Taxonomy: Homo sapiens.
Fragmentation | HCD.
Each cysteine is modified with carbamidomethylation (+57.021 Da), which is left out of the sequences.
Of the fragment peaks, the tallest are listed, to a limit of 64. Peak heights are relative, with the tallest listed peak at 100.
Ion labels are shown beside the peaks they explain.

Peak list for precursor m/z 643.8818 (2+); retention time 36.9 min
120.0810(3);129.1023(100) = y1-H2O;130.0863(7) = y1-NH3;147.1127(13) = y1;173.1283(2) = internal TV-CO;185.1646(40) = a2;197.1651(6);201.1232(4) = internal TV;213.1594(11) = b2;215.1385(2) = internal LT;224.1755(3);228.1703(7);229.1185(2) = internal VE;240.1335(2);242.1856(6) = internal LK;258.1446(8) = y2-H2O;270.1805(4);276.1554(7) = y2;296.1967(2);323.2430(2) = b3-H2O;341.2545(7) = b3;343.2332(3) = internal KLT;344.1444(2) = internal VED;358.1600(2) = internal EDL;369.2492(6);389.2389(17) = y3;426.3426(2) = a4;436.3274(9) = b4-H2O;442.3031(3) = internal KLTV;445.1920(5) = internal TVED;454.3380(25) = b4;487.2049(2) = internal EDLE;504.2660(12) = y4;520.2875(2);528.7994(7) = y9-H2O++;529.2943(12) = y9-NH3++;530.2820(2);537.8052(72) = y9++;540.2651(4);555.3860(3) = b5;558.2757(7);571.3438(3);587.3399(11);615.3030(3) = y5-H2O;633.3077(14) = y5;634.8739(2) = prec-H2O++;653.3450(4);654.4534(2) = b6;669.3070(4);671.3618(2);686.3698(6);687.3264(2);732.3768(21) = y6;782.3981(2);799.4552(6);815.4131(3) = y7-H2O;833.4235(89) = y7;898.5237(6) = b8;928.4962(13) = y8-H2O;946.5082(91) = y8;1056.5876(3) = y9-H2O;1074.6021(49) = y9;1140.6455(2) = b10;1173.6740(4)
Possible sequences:
- VLKLTVEDLEK [fairly high]
Modifications: none | Chemical formula: C58H103N13O19 | Calculated monoisotopic mass: 1285.7493 Da | Mass error: -0.2 ppm | Explained intensity: 88% | Backbone bonds with an ion: 9 of 10 | Organism: Homo sapiens | Order not shown by the fragments: V1-L2